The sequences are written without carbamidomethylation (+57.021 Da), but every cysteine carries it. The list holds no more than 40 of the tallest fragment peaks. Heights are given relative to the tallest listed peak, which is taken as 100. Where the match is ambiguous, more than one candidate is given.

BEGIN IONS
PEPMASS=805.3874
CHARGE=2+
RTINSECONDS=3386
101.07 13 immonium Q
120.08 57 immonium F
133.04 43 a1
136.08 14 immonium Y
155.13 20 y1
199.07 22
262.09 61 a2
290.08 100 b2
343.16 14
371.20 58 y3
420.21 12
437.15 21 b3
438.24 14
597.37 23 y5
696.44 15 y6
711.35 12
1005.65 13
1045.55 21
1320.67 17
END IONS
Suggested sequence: CEFQDAYVLLSEK[Label:13C(6)15N(2)]
Conf.: 99%
Modifications: a heavy SILAC label on K13
Chemical formula: C65[13C]6H108N14[15N]2O24S
Calculated monoisotopic mass: 1608.7585 Da
Error: +1.1 ppm
Matched intensity: 77%
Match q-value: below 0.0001

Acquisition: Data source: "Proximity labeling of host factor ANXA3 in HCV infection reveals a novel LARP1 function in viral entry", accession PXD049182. Experimental condition: organism: Homo sapiens; hepatitis C virus; strain: Huh7.5; material: cell lysate streptavidin pull-down; extract: biotinylated proteins, streptavidin enrichment, in-gel trypsin digest. Digestion of the proteins employed trypsin. Fragmentation was carried out by HCD, with Q Exactive as the instrument.